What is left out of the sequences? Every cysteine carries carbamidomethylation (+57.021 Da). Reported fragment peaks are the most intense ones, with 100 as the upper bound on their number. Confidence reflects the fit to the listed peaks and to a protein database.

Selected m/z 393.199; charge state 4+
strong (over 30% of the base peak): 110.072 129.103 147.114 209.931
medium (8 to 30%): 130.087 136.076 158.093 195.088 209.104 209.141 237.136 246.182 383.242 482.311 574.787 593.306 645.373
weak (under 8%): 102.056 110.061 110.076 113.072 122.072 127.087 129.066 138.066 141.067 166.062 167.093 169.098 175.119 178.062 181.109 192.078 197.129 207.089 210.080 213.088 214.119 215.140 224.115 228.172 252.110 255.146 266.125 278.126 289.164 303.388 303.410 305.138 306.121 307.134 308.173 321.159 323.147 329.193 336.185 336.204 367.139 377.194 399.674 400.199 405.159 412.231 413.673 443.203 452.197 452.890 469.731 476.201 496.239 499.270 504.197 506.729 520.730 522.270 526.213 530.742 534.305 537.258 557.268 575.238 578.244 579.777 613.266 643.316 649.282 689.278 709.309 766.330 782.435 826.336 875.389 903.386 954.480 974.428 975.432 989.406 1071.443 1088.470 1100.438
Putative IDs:
- VNAHGHGDHYVHVK (near certain)
Theoretical neutral mass: 1568.7597 Da | Intensity explained: 47% | Cleavages seen: 10 of 13 | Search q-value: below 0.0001 | Precursor neutral mass: 1568.767 Da
Fragment assignments: H immonium at 110.07; y1-H2O at 129.10; y1 at 147.11; y1-NH3 at 130.09; Y immonium at 136.08; y2 at 246.18; y5 at 645.37; y10++ at 574.79; y4 at 482.31; y3 at 383.24; int HYV at 400.20; b2 at 214.12; b10 at 1088.47; y11++ at 643.32; b10-NH3 at 1071.44; int VHV at 336.20; int GHGD at 367.14; y6 at 782.44; y8 at 954.48; int AHG at 266.13; y2-H2O at 228.17; int NAH at 323.15; int GHG at 252.11; int YVHV at 499.27; int HYVH at 537.26; y12+++ at 452.89

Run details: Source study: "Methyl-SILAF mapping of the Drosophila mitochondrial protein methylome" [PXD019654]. The sample originates from Drosophila melanogaster. The proteins were cleaved with trypsin. Dissociation method: HCD.